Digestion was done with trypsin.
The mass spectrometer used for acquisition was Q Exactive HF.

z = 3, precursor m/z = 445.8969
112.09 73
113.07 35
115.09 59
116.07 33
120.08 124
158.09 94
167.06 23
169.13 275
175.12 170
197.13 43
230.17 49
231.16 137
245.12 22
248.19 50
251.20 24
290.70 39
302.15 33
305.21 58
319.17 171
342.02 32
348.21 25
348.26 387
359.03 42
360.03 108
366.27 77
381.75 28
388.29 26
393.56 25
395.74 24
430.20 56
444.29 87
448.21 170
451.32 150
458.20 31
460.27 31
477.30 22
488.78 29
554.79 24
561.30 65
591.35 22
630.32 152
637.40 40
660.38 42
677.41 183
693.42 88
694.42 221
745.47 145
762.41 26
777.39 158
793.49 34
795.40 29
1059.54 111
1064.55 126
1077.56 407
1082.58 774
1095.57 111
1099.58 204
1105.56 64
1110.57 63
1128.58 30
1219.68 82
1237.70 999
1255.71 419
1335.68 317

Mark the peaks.
112.09 = imm(R-NH3), 120.08 = imm(F), 158.09 = y1-NH3, 175.12 = y1, 231.16 = b1(2+), 245.12 = y2-NH3, 302.15 = y3-NH3, 305.21 = whole tag, 319.17 = y3, 395.74 = b4-H3PO4(2+), 430.20 = y4-H2O, 448.21 = y4, 460.27 = b5-H3PO4(2+), 488.78 = b6-H3PO4(2+), 561.30 = y5, 591.35 = b2-NH3, 630.32 = y6-H3PO4, 677.41 = b3-H3PO4, 777.39 = y7-H3PO4, 1335.68 = prec

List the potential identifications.
* [TMTpro]-RFS[Phospho]LEGSR: secure, 99%

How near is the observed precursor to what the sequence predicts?
theoretical_mz=445.8962; error=+1.5 ppm.

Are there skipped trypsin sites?
Yes; the enzyme missed 1, after R1.

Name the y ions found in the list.
y1, y3, y4 and y5.